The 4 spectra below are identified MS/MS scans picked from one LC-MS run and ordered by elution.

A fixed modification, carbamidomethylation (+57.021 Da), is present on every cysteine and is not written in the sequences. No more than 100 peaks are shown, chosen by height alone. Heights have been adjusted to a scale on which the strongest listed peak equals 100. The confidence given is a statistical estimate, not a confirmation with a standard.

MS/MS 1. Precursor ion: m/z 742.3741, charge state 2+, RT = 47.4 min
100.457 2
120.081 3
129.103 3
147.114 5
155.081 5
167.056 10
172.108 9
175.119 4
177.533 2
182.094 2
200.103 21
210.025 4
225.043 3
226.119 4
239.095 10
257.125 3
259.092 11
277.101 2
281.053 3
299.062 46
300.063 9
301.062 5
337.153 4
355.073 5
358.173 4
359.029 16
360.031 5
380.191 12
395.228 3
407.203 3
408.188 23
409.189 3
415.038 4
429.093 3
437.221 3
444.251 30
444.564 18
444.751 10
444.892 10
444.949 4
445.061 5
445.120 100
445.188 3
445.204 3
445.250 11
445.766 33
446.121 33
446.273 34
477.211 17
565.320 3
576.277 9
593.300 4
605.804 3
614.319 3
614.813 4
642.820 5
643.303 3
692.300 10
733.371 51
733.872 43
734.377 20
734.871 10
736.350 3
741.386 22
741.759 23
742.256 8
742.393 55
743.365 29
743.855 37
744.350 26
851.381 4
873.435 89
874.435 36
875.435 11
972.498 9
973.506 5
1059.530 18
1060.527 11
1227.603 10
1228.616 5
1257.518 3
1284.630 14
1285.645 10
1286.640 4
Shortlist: {"QAGPASVPLRTEEE": 0.90}
Fragment ions: 873.44: y(7), 733.37: parent-H2O^2+, 733.87: parent-H2O^2+ isotope, 874.44: y(7) isotope, 408.19: b(5)-NH3, 200.10: b(2), 734.38: parent-H2O^2+ 2nd isotope, 1059.53: y(9), 1284.63: y(12), 259.09: y(2)-H2O, 875.44: y(7) 2nd isotope, 1060.53: y(9) isotope, 1227.60: y(11), 972.50: y(8), 172.11: a(2), 973.51: y(8) isotope, 1228.62: y(11) isotope, 642.82: y(12)^2+, 337.15: b(4)-NH3, 593.30: b(7)-H2O, 226.12: internal-AGP, 409.19: b(5)-NH3 isotope, 257.13: b(3), 407.20: b(5)-H2O, 605.80: y(11)-NH3^2+, 437.22: y(7)^2+, 614.32: y(11)^2+, 277.10: y(2), 182.09: b(2)-H2O

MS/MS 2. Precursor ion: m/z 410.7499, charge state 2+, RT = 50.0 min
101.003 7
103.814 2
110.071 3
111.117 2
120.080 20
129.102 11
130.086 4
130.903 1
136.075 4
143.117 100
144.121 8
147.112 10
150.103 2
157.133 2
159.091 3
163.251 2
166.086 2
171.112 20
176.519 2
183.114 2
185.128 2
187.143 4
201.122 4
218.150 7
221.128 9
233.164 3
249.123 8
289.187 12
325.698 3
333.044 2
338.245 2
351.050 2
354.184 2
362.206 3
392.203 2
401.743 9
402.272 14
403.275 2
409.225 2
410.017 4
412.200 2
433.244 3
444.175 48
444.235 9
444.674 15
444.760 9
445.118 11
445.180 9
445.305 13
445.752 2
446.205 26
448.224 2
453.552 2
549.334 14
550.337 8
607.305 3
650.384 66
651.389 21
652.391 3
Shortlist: {"GITFIAAK": 0.99}
Fragment ions: 143.12: a(2), 650.38: y(6), 651.39: y(6) isotope, 120.08: imm(F), 171.11: b(2), 549.33: y(5), 402.27: y(4), 289.19: y(3), 129.10: y(1)-H2O, 147.11: y(1), 401.74: parent-H2O^2+, 221.13: internal-TF-CO, 144.12: a(2) isotope, 550.34: y(5) isotope, 249.12: internal-TF, 218.15: y(2), 201.12: y(2)-NH3, 130.09: y(1)-NH3, 362.21: internal-ITF, 325.70: y(6)^2+, 433.24: internal-TFIA, 652.39: y(6) 2nd isotope, 403.28: y(4) isotope, 185.13: internal-IA, 157.13: internal-IA-CO

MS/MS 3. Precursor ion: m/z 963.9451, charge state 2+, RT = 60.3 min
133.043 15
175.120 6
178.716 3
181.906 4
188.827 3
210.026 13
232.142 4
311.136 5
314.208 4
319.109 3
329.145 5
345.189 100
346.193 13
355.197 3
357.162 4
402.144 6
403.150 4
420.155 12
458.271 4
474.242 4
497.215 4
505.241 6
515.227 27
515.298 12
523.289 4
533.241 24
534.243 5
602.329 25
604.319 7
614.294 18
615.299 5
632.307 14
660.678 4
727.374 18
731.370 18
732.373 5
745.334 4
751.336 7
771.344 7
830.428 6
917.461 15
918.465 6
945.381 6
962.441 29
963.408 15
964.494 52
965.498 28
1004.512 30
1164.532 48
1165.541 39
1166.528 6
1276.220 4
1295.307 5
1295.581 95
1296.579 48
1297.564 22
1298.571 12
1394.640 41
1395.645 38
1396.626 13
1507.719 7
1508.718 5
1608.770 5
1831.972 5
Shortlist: {"SACTLVMCSSVESGLP(ox)GR": 0.90}
Fragment ions: 345.19: y(3), 1295.58: y(12), 1296.58: y(12) isotope, 1164.53: y(11), 1394.64: y(13), 1165.54: y(11) isotope, 1395.65: y(13) isotope, 1004.51: y(10), 515.23: b(5)-H2O, 602.33: y(6), 533.24: b(5), 731.37: y(7), 614.29: b(6)-H2O, 917.46: y(9), 133.04: imm(C(cam)), 632.31: b(6), 346.19: y(3) isotope, 420.16: b(4), 515.30: y(5), 1507.72: y(14), 402.14: b(4)-H2O, 175.12: y(1), 918.47: y(9) isotope, 830.43: y(8), 1608.77: y(15), 732.37: y(7) isotope, 1508.72: y(14) isotope, 534.24: b(5) isotope, 615.30: b(6)-H2O isotope, 474.24: internal-CTLV, 458.27: y(4), 745.33: b(7)-H2O, 314.21: internal-TLV, 232.14: y(2), 319.11: b(3)

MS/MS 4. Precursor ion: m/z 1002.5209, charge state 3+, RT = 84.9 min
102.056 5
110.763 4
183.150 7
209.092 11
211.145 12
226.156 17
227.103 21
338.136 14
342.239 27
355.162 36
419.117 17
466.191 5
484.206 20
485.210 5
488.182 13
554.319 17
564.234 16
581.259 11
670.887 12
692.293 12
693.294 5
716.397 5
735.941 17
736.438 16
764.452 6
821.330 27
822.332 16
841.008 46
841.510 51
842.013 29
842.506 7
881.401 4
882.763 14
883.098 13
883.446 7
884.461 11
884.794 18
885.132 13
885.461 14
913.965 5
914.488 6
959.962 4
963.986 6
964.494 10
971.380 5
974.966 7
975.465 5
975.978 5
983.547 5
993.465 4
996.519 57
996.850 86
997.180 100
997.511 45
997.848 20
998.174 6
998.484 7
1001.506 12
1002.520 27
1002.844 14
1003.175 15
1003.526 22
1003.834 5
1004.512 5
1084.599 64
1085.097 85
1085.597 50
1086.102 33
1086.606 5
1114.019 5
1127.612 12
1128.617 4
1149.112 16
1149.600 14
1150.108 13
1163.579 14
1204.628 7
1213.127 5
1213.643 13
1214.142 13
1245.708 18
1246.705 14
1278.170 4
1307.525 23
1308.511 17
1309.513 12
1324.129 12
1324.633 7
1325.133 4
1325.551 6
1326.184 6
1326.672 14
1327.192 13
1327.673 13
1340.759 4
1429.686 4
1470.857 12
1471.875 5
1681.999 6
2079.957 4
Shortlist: {"QPEPEQEPGMSDPLPKPLRDPLPDPLL": 0.90}
Fragment ions: 997.18: parent-H2O^3+ 2nd isotope, 996.85: parent-H2O^3+ isotope, 1085.10: y(20)^2+ isotope, 1084.60: y(20)^2+, 996.52: parent-H2O^3+, 841.51: y(15)^2+ isotope, 1085.60: y(20)^2+ 2nd isotope, 841.01: y(15)^2+, 997.51: parent-H2O^3+ 3rd isotope, 355.16: b(3), 1086.10: y(20)^2+ 3rd isotope, 842.01: y(15)^2+ 2nd isotope, 821.33: b(7)-NH3, 1002.52: parent^3+, 342.24: y(3), 1307.53: b(12)-H2O, 227.10: internal-PE, 484.21: internal-EPEQ, 1245.71: y(11), 884.79: y(24)^3+ isotope, 1308.51: b(12)-NH3, 554.32: y(5), 226.16: internal-PK, 735.94: y(13)^2+, 564.23: b(5)-NH3, 1149.11: y(21)^2+, 822.33: b(7)-NH3 isotope, 736.44: y(13)^2+ isotope, 885.46: y(24)^3+ 3rd isotope, 1246.71: y(11) isotope, 338.14: b(3)-NH3, 885.13: y(24)^3+ 2nd isotope, 488.18: internal-PGMSD, 692.29: b(6)-NH3, 211.15: internal-PL, 1309.51: b(12)-NH3 isotope, 1470.86: y(13), 1324.13: b(24)-NH3^2+, 884.46: y(24)^3+, 209.09: b(2)-NH3, 581.26: b(5), 1324.63: b(24)-NH3^2+ isotope, 183.15: internal-PL-CO, 1204.63: y(22)-NH3^2+, 1325.55: b(12), 1326.18: y(24)^2+, 764.45: y(7), 102.06: imm(E), 693.29: b(6)-NH3 isotope, 485.21: internal-EPEQ isotope, 1213.13: y(22)^2+, 1325.13: b(24)-NH3^2+ 2nd isotope

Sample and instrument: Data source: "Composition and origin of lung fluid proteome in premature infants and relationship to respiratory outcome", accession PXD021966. Biological source: Homo sapiens. Sample details: material: tracheal aspirate; clinical group: intubated premature infant with lung injury. Protein digestion was performed with trypsin. Instrument used: Q Exactive. Fragmentation used: HCD.